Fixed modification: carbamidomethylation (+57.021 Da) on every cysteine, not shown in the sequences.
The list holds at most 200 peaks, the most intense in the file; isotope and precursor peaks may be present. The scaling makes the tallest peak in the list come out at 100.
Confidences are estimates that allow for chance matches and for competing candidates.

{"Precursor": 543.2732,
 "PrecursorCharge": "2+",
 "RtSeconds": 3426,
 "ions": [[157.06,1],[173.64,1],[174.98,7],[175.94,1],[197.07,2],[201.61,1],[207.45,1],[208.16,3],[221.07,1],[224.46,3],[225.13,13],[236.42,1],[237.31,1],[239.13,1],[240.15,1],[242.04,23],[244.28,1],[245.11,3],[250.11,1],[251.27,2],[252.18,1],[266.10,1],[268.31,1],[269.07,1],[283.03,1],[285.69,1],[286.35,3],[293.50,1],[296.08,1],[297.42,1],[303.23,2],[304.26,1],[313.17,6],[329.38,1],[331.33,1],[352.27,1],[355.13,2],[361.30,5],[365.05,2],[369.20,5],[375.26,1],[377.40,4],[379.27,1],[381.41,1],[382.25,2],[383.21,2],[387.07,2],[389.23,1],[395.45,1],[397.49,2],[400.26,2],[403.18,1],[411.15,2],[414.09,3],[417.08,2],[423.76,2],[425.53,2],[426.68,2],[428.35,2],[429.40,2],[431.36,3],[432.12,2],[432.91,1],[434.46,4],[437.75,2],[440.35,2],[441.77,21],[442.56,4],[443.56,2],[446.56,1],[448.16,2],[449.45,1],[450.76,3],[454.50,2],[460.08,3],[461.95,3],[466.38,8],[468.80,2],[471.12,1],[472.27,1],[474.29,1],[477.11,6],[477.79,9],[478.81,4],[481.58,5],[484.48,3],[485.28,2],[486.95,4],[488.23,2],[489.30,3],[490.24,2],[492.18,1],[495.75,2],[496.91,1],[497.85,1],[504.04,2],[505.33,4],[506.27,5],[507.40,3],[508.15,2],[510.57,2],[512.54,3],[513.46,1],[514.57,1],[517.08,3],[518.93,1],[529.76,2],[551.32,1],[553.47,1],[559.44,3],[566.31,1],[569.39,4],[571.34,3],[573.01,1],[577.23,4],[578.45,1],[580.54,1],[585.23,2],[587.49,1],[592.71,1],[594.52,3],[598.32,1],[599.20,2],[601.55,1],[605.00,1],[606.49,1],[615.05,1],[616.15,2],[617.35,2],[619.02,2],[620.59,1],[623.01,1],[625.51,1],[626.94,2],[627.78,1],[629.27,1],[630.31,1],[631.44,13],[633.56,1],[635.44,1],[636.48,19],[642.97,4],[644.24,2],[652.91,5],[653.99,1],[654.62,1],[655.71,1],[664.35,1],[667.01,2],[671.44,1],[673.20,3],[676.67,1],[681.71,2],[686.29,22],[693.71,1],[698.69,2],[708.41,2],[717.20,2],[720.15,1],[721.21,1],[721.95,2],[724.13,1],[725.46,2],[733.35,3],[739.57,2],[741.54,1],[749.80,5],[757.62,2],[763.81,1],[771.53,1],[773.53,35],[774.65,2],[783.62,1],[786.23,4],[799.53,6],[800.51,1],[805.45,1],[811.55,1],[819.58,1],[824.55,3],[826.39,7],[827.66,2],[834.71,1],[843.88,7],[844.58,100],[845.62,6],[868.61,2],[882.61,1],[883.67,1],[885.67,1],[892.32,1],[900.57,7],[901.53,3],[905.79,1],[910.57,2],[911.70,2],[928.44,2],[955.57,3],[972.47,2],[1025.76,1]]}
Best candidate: LQASYGYQR
Conf.: secure, 99%
Alternative assignments: none
PTMs: none
Precursor error: +1.6 ppm
Explained intensity: 38%
Bonds covered: 5 of 8
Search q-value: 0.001
From protein: Spectrin alpha chain, erythrocytic 1 (SPTA1, F1MMQ8)
Protein positions: 365-373
Interpreted peaks: y(1) = 174.98; b(2)-NH3 = 225.13; b(2) = 242.04; b(3) = 313.17; b(4)-NH3 = 383.21; b(4) = 400.26; y(3) = 466.38; y(8)-H2O^2+ = 477.79; y(4)-NH3 = 506.27; y(5) = 686.29; y(6) = 773.53; y(6) 13C = 774.65; y(7)-H2O = 826.39; y(7) = 844.58; y(7) 13C = 845.62

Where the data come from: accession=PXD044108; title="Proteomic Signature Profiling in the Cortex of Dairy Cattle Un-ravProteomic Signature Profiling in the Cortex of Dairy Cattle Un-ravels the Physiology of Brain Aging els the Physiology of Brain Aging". Organism of origin: Bos taurus. The sample: material: brain cortex; health: healthy; treatment: aged (16-24 years). Proteins were proteolysed with trypsin. Spectra from LTQ Orbitrap, fragmentation method CID. Fragment tolerance: 0.5 m/z.